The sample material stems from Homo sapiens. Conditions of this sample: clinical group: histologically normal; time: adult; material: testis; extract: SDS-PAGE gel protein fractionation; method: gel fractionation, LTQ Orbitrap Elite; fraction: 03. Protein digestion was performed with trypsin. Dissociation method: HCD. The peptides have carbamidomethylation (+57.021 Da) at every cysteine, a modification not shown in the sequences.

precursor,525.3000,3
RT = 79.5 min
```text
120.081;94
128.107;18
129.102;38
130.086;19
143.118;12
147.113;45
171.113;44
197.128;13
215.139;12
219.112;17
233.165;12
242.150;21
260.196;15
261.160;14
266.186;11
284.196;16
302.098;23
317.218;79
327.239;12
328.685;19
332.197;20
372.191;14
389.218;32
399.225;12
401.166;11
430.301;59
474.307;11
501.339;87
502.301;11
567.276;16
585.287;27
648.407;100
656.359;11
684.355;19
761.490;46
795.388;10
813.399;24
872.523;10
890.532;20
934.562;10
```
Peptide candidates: {"[+42.0106]-LKDEGVELFAIGIK": "99%"}
Mods: acetylation on the N-terminus
Chemical formula: C73H120N16O22
Precursor error: +1.2 ppm
Bond coverage: 11 of 13
Protein: Collagen alpha-1(XII) chain (COL12A1, Q99715)
Taxon: Homo sapiens
Precursor neutral mass: 1572.878 Da
Stretches of unproven order: L1-K2, E4-G5
Peak labels:
| m/z | ion |
|---|---|
| 648.41 | y6 |
| 120.08 | immonium F |
| 501.34 | y5 |
| 317.22 | y3 |
| 430.30 | y4 |
| 761.49 | y7 |
| 147.11 | y1 |
| 171.11 | int IG |
| 129.10 | y1-H2O |
| 389.22 | int FAIG |
| 585.29 | b5 |
| 813.40 | b7 |
| 302.10 | int DEG |
| 242.15 | int AIG |
| 332.20 | int LFA |
| 890.53 | y8 |
| 684.36 | b6 |
| 130.09 | y1-NH3 |
| 128.11 | a1 |
| 219.11 | int FA |
| 567.28 | b5-H2O |
| 284.20 | b2 |
| 260.20 | y2 |
| 261.16 | int LF |
| 143.12 | int IG-CO |
| 399.23 | b3 |
| 233.17 | int LF-CO |
| 656.36 | a6 |
| 401.17 | int DEGV |
| 266.19 | b2-H2O |
| 795.39 | b7-H2O |
| 872.52 | y8-H2O |